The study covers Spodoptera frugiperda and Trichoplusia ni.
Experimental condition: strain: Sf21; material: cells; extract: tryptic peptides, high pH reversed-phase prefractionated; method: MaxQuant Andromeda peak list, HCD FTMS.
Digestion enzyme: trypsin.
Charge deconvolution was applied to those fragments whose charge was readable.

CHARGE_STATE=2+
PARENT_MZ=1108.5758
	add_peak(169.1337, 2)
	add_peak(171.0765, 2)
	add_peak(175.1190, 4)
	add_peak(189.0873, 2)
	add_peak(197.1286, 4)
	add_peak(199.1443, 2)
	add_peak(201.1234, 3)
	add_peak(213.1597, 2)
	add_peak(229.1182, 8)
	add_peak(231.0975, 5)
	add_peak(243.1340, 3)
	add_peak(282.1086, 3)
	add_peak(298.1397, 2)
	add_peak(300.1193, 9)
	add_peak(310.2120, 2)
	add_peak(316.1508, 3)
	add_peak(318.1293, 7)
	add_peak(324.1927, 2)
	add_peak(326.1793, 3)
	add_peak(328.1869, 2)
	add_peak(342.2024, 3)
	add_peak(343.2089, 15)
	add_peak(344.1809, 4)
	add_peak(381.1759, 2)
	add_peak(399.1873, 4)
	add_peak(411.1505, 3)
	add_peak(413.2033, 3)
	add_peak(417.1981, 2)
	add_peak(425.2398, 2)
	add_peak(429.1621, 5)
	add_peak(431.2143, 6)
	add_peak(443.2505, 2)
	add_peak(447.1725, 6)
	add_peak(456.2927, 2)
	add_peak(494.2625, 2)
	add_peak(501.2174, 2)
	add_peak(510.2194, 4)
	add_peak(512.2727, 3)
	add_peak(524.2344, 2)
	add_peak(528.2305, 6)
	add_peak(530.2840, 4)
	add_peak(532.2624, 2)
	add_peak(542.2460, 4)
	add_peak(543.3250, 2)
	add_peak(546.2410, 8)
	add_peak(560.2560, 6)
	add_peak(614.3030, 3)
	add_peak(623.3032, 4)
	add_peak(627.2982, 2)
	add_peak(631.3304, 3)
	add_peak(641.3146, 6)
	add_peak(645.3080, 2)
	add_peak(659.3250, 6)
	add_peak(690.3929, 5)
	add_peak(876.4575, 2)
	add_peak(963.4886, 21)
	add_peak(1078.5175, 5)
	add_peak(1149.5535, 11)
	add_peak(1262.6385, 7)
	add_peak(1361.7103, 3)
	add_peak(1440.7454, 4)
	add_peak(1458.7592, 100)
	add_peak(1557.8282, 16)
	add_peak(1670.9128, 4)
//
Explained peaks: 175.1190 (y1) | 343.2089 (y3) | 456.2927 (y4) | 543.3250 (y5) | 690.3929 (y6) | 876.4575 (y8) | 963.4886 (y9) | 1078.5175 (y10) | 1149.5535 (y11) | 1262.6385 (y12) | 1361.7103 (y13) | 1458.7592 (y14) | 1557.8282 (y15) | 1670.9128 (y16) | 229.1182 (b2) | 316.1508 (b3) | 417.1981 (b4) | 546.2410 (b5) | 659.3250 (b6) | 326.1793 (y3-NH3) | 623.3032 (y12-NH3++) | 1440.7454 (y14-H2O) | 298.1397 (b3-H2O) | 399.1873 (b4-H2O) | 528.2305 (b5-H2O) | 641.3146 (b6-H2O) | 201.1234 (a2) | 631.3304 (a6) | 169.1337 (internal VP-CO) | 171.0765 (internal ST-H2O) | 189.0873 (internal ST) | 197.1286 (internal VP) | 213.1597 (internal IV) | 231.0975 (internal TE) | 243.1340 (internal EI) | 300.1193 (internal EST-H2O) | 310.2120 (internal IVP) | 318.1293 (internal EST) | 324.1927 (internal EIV-H2O) | 342.2024 (internal EIV) | 344.1809 (internal TEI) | 431.2143 (internal STEI) | 443.2505 (internal TEIV) | 447.1725 (internal ESTE)
Proposed sequence: VESTEIVPVIADSGEFSIPAR [firm, 99%]
Molecular formula: C98H158N24O34; Monoisotopic mass: 2215.1372 Da; Error: -0.1 ppm; Matched intensity: 85%; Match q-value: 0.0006; Precursor neutral mass: 2215.137 Da